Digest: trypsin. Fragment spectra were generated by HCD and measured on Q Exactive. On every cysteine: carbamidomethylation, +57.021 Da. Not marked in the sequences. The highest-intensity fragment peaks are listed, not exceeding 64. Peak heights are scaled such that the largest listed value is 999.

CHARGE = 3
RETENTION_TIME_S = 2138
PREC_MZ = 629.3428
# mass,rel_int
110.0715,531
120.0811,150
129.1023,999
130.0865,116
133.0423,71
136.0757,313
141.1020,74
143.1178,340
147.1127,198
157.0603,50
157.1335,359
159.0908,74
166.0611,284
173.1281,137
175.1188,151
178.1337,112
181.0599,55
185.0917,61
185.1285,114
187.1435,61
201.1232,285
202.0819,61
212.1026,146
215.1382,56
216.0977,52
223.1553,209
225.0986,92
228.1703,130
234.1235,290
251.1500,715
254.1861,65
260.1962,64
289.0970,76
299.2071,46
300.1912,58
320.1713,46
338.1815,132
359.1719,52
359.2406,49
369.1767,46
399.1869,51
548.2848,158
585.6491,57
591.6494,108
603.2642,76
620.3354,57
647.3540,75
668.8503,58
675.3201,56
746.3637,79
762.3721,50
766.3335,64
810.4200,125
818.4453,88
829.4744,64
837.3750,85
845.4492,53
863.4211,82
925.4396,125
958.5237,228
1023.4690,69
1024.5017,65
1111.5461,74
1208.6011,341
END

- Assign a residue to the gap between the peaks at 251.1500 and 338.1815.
  Subtraction gives 87.0315, which matches the residue mass of serine (S) (87.0320).

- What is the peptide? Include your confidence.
  LHSLVKPSVDYVCQLK (0.99)

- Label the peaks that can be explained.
  147.1127 y1 | 260.1962 y2 | 548.2848 y4 | 647.3540 y5 | 810.4200 y6 | 925.4396 y7 | 1024.5017 y8 | 1111.5461 y9 | 1208.6011 y10 | 668.8503 y11²⁺ | 818.4453 y14²⁺ | 591.6494 y15³⁺ | 251.1500 b2 | 338.1815 b3 | 620.3354 b11²⁺ | 129.1023 y1-H2O | 130.0865 y1-NH3 | 320.1713 b3-H2O | 223.1553 a2 | 300.1912 int(SLV) | 399.1869 int(PSVD) | 110.0715 H immonium | 133.0423 C(cam) immonium | 136.0757 Y immonium